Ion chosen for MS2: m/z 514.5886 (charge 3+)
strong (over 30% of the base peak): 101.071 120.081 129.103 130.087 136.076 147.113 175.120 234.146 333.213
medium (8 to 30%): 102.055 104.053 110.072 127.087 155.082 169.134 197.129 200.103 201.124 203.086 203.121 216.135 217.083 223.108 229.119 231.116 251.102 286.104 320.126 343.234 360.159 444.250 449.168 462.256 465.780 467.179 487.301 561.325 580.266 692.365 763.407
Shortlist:
1. YSSEIAQAMVEVSK (confidence 99%)
Modified residues: none | Formula: C66H108N16O24S | Calculated monoisotopic mass: 1540.7443 Da | Precursor mass error: -0.2 ppm | Explained intensity: 77% | Bonds covered: 10 of 13 | Order not fixed by the main ion series: Y1-S2, S3-E4, A6-Q7
Peak annotations:
| m/z | ion |
|---|---|
| 101.07 | imm Q |
| 102.06 | imm E |
| 104.05 | imm M |
| 129.10 | y(1)-H2O |
| 130.09 | y(1)-NH3 |
| 136.08 | imm Y |
| 147.11 | y(1) |
| 200.10 | int. AQ |
| 201.12 | int. VE-CO |
| 203.09 | int. AM |
| 203.12 | int. MV-CO |
| 216.14 | y(2)-H2O |
| 217.08 | int. SE |
| 223.11 | a(2) |
| 229.12 | int. VE |
| 231.12 | int. MV |
| 234.15 | y(2) |
| 251.10 | b(2) |
| 320.13 | b(3)-H2O |
| 333.21 | y(3) |
| 360.16 | int. MVE |
| 444.25 | y(4)-H2O |
| 449.17 | b(4)-H2O |
| 462.26 | y(4) |
| 467.18 | b(4) |
| 561.33 | y(5) |
| 580.27 | b(5) |
| 692.37 | y(6) |
| 763.41 | y(7) |

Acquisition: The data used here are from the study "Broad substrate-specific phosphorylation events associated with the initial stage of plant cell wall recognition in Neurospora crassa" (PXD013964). In terms of species, the sample is from Neurospora crassa. Digestion enzyme: trypsin. Data were collected on Q Exactive.